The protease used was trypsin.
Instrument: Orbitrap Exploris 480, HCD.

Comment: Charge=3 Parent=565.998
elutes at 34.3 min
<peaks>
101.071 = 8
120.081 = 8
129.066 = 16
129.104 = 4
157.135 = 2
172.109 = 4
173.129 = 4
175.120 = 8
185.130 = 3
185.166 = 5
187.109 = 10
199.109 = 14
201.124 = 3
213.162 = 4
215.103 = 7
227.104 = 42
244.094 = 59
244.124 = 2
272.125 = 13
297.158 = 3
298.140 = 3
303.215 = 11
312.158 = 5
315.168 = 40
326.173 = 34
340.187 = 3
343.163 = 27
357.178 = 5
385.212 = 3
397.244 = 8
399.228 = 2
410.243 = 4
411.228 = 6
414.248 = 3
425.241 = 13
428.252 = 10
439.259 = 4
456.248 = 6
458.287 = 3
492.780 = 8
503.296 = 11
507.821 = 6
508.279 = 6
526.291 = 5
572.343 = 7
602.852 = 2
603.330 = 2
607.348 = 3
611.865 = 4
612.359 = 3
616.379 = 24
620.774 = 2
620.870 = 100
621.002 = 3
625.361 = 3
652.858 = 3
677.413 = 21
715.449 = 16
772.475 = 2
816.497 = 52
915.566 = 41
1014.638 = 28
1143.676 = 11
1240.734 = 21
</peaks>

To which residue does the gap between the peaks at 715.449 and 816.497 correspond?
Observed difference: 101.048. Matching residue: threonine (T). Residue mass: 101.048.

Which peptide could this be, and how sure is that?
AGDVIPEVVTVLAEKR - near certain, 99%

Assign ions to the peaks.
y(1) 175.120, y(2) 303.215, y(4) 503.296, y(5) 616.379, y(6) 715.449, y(7) 816.497, y(8) 915.566, y(8)++ 458.287, y(9) 1014.638, y(9)++ 507.821, y(10) 1143.676, y(10)++ 572.343, y(11) 1240.734, y(11)++ 620.870, y(12)++ 677.413, b(2) 129.066, b(3) 244.094, b(4) 343.163, b(5) 456.248, y(3)-H2O 414.248, y(11)-H2O++ 611.865, y(11)-NH3++ 612.359, a(2) 101.071, a(4) 315.168, a(5) 428.252, internal LA-CO 157.135, internal VT-CO 173.129, internal LA 185.130, internal VI-CO 185.166, internal DV-CO 187.109, internal PE-CO 199.109, internal VT 201.124, internal VI 213.162, internal DV 215.103, internal PE 227.104, internal GDV 272.125, internal PEV 326.173, internal IPE 340.187, internal GDVI 385.212, internal DVIP 425.241, internal VIPE 439.259, internal PEVVT 526.291, internal PEVVTV 625.361

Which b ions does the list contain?
b2, b3, b4 and b5.

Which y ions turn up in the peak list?
y1, y2, y4, y5, y6, y7, y8, y9, y10, y11 and y12.

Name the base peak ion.
For m/z 620.870, the assignment is y(11)++: the last 11 residues (PEVVTVLAEKR), charge 2+.